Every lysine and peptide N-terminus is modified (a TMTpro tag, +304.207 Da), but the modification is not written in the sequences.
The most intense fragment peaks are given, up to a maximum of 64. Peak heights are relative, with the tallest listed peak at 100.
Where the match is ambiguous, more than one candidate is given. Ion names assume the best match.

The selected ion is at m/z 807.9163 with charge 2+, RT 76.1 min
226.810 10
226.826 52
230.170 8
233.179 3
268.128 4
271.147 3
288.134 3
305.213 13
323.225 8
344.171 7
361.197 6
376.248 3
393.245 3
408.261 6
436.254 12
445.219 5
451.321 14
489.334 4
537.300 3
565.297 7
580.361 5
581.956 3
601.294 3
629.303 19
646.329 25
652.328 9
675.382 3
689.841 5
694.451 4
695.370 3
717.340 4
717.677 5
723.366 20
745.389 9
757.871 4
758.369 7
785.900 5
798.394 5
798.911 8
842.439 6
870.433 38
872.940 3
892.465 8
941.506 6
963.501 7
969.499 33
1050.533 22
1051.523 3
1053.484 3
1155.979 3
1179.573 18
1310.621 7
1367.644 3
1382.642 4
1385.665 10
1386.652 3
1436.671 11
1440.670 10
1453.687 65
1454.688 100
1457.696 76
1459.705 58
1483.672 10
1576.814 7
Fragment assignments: 361.197 [y2 +WR], 646.329 [y5 +PST], 892.465 [y7 +FV], 963.501 [y8 +A], 1050.533 [y9 +S], 1179.573 [y10 +E], 436.254 [b1 +M], 565.297 [b2 +E], 652.328 [b3 +S], 723.366 [b4 +A], 870.433 [b5 +F], 969.499 [b6 +V], 344.171 [y2-NH3], 445.219 [y3-NH3], 629.303 [y5-NH3], 408.261 [a1], 537.300 [a2], 695.370 [a4], 842.439 [a5], 941.506 [a6], 798.911 [precursor-H2O++], 305.213 [cleaved tag]
Best candidate: MESAFVPSTWR
Chance of being right: 99%
Mods: only the fixed ones
Calculated mass: 1613.8197 Da
Backbone bonds with an ion: 7 of 10
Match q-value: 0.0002
Protein: RDD domain-containing protein (Bd1821, Q6MM26)
Protein's organism: Bdellovibrio bacteriovorus
Residues whose order the peaks leave open: P7-T9, W10-R11

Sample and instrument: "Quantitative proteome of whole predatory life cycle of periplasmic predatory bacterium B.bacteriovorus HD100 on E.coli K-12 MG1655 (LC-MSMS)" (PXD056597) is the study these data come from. The sample material stems from Bdellovibrio bacteriovorus HD100. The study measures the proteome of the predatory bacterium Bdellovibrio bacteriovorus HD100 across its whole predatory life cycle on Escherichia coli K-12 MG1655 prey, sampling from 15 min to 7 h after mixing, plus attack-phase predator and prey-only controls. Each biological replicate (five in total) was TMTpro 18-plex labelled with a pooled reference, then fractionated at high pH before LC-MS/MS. Conditions of this sample: strain: HD100 and K-12 MG1655; material: cell pellet; genotype: wild type; medium: Ca/HEPES buffer. Enzyme: trypsin. Instrument of acquisition: Orbitrap Fusion Lumos.